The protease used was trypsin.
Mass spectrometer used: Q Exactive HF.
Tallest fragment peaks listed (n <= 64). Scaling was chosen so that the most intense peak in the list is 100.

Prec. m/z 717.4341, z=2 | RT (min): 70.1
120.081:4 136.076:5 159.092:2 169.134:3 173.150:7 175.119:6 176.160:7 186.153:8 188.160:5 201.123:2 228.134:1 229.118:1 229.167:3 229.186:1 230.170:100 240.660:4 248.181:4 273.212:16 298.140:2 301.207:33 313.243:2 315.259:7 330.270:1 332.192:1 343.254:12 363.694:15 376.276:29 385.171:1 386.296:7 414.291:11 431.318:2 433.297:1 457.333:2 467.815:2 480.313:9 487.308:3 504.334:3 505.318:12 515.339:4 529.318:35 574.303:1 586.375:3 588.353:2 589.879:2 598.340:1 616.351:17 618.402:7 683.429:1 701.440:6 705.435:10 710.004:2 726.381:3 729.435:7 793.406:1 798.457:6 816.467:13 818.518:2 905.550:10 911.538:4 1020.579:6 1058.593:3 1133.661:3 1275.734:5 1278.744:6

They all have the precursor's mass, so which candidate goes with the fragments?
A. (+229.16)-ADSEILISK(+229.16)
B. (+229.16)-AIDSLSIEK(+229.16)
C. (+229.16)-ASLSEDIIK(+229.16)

(+229.16)-AIDSLSIEK(+229.16), choice B.

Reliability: confident, 99%
Peak labels:
- 201.123: internal SL
- 229.118: internal ID
- 230.170: intact tag
- 273.212: a1
- 301.207: b1
- 376.276: y1
- 386.296: a2
- 414.291: b2
- 487.308: y2-H2O
- 505.318: y2
- 529.318: b3
- 588.353: a4
- 598.340: b4-H2O
- 616.351: b4
- 618.402: y3
- 701.440: a5
- 705.435: y4
- 729.435: b5
- 798.457: b6-H2O
- 816.467: b6
- 818.518: y5
- 905.550: y6
- 911.538: b7-H2O
- 1020.579: y7
- 1058.593: b8
- 1133.661: y8